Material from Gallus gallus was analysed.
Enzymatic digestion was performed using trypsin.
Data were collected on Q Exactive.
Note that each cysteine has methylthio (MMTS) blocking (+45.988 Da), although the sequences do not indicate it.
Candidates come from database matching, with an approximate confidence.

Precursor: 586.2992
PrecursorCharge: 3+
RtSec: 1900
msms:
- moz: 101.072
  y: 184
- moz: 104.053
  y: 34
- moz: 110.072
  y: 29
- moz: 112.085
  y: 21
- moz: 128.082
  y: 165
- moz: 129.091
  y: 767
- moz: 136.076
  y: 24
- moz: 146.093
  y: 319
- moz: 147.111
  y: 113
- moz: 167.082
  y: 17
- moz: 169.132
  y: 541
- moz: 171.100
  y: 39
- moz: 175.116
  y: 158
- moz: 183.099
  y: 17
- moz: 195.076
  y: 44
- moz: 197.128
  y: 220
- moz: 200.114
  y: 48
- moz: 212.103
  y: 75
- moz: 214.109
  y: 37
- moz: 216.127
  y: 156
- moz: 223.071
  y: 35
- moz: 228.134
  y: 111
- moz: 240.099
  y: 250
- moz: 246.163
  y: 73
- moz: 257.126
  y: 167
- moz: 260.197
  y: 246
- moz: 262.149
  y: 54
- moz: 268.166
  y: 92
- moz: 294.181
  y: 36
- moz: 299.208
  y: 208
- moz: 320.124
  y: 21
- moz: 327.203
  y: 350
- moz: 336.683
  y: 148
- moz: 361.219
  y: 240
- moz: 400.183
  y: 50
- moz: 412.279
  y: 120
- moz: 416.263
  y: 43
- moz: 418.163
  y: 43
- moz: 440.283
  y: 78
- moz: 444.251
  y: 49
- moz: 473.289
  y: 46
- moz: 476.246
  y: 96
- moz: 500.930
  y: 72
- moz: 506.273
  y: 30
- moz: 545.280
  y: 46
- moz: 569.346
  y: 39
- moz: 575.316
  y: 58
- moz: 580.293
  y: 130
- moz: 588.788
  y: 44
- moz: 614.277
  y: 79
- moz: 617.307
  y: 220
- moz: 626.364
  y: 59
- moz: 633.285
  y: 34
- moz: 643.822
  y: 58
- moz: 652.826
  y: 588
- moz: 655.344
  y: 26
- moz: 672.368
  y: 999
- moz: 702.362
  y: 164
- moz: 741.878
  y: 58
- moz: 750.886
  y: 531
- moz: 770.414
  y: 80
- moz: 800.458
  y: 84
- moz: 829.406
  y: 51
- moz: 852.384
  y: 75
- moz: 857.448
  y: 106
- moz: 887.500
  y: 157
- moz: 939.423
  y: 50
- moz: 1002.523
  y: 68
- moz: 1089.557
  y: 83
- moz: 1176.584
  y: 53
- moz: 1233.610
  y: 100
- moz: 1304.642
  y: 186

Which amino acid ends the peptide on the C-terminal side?
Arginine [R].

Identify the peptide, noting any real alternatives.
QQPVAGSSDSKPVDVSR
Reliability: almost certain, 99%

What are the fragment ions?
y(6)+ 672.368, y(13)++ 652.826, int. PV-CO 169.132, y(15)++ 750.886, b(2)-NH3+ 240.099, y(3)+ 361.219, int. PV 197.128, y(12)++ 617.307, y(13)+ 1304.642, a(1)+ 101.072, b(2)+ 257.126, y(14)++ 702.362, y(1)+ 175.116, y(8)+ 887.500, y(6)++ 336.683, precursor-H2O+++ 580.293, int. VAG 228.134, y(12)+ 1233.610, y(4)+ 476.246, int. PVA 268.166, y(7)+ 800.458, y(10)+ 1089.557, b(9)-H2O+ 852.384, y(15)+++ 500.930, y(9)+ 1002.523, y(5)+ 575.316, y(13)-H2O++ 643.822, y(15)-H2O++ 741.878, y(2)+ 262.149, y(11)+ 1176.584, b(10)-H2O+ 939.423, y(8)++ 444.251, y(10)++ 545.280, b(5)-H2O+ 506.273, y(6)-NH3+ 655.344